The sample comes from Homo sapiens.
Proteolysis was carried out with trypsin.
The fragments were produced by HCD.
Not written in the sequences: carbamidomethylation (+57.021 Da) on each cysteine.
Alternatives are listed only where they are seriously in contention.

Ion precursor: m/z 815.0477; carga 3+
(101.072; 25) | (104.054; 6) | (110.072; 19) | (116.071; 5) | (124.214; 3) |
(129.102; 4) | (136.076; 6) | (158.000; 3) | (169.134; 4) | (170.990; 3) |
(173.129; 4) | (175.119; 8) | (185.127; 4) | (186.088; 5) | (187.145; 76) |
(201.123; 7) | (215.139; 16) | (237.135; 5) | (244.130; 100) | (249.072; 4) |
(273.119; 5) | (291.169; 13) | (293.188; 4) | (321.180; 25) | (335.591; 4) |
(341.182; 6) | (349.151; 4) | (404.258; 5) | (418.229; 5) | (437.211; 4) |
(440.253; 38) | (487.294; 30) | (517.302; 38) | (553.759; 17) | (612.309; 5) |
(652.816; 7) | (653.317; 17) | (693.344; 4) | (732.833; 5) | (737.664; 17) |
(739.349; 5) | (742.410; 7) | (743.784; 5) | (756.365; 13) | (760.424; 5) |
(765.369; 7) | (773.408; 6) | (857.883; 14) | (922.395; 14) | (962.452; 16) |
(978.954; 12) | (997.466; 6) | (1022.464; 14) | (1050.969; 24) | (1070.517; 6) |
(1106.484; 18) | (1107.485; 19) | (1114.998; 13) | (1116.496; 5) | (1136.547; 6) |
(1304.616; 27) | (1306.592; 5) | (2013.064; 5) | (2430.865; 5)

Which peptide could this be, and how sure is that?
TIQGSIEYSCPASNECEITKR (near certain)

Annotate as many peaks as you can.
101.07: imm Q, 136.08: imm Y, 175.12: y1, 187.15: a2, 215.14: b2, 273.12: int. QGS, 404.26: y3, 652.82: y11^2+, 732.83: y12^2+, 857.88: y14^2+, 922.40: y15^2+, 962.45: b9-NH3, 978.95: y16^2+, 1022.46: y17^2+, 1050.97: y18^2+, 1106.48: y19-NH3^2+, 1115.00: y19^2+, 1136.55: y9, 1304.62: y11